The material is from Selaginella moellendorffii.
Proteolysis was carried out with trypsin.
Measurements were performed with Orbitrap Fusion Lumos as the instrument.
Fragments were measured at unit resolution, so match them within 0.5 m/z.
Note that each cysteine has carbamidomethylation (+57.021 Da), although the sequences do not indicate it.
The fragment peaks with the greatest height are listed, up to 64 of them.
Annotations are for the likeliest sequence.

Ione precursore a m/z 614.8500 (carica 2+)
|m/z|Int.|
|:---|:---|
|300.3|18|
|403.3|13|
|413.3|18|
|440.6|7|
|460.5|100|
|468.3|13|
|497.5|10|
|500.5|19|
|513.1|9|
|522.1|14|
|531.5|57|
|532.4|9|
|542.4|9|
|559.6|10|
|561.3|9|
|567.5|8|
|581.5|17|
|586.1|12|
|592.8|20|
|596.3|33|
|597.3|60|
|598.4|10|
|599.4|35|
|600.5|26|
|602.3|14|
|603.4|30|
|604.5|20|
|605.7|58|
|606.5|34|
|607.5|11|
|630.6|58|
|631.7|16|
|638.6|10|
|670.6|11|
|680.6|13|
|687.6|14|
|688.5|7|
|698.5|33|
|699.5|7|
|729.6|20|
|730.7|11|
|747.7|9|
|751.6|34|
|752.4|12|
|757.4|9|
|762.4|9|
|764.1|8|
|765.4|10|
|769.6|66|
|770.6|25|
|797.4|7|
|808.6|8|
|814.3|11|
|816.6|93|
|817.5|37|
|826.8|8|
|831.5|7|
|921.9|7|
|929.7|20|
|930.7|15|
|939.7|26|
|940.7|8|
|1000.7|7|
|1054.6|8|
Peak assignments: y3 403.3 | y4 460.5 | y5 531.5 | y6 630.6 | y7 729.6 | y8 816.6 | y9 929.7 | y10^2 522.1 | b3 300.3 | b4 413.3 | b5 500.5 | b6 599.4 | b7 698.5 | b8 769.6 | b9 826.8 | b10 939.7 | b11 1054.6 | b6-H2O 581.5 | b7-H2O 680.6 | b8-H2O 751.6 | b9-H2O 808.6 | parent-H2O^2 605.7 | y5 isotope 532.4 | y6 isotope 631.7 | b7 isotope 699.5 | y7 isotope 730.7 | b8-H2O isotope 752.4 | b8 isotope 770.6 | y8 isotope 817.5 | y9 isotope 930.7 | b10 isotope 940.7
Hits:
1. ADLLSVVAGLDR: 99%
Modified residues: none
Elemental formula: C53H93N15O18
Monoisotopic mass: 1227.6823 Da
Mass error: +2.6 ppm
Intensity explained: 65%
Cleavages seen: 10 of 11
Protein: Plastid lipid-associated protein/fibrillin conserved domain-containing protein (SELMODRAFT_150245, D8RV95)
Location: 59-70
Taxon: Selaginella moellendorffii
Order not fixed by the main ion series: A1-D2